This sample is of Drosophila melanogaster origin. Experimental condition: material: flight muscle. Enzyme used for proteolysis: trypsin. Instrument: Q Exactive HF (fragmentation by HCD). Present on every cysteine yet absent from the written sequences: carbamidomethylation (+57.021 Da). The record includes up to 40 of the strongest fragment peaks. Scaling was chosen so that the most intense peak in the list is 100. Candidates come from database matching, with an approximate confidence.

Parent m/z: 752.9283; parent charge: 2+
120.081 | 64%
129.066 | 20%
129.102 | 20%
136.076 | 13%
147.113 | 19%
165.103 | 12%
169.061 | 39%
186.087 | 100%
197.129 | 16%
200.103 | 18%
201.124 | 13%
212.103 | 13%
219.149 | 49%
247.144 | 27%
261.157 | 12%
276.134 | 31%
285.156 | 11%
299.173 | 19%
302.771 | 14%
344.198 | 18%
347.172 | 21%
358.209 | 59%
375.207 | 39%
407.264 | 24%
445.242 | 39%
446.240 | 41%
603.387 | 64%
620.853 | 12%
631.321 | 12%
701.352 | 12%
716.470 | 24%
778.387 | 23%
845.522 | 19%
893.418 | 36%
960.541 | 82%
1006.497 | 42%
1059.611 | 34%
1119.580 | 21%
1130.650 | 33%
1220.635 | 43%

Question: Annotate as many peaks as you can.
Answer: 147.11 [y1] | 407.26 [y3] | 603.39 [y5] | 716.47 [y6] | 845.52 [y7] | 960.54 [y8] | 1059.61 [y9] | 1130.65 [y10] | 247.14 [b2] | 375.21 [b3] | 446.24 [b4] | 129.10 [y1-18] | 620.85 [y11-18^2+] | 219.15 [a2] | 197.13 [int. PV] | 200.10 [int. QA] | 276.13 [int. FQ] | 299.17 [int. QAV] | 344.20 [int. PVF] | 347.17 [int. FQA] | 120.08 [F immonium]

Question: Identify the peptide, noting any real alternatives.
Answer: {"VFQAVN[+0.9840]ELPVFLK": 0.99}

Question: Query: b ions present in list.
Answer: b2, b3 and b4.

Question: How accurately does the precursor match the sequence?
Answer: From the calculated m/z, 752.9241, an error of +5.5 ppm follows.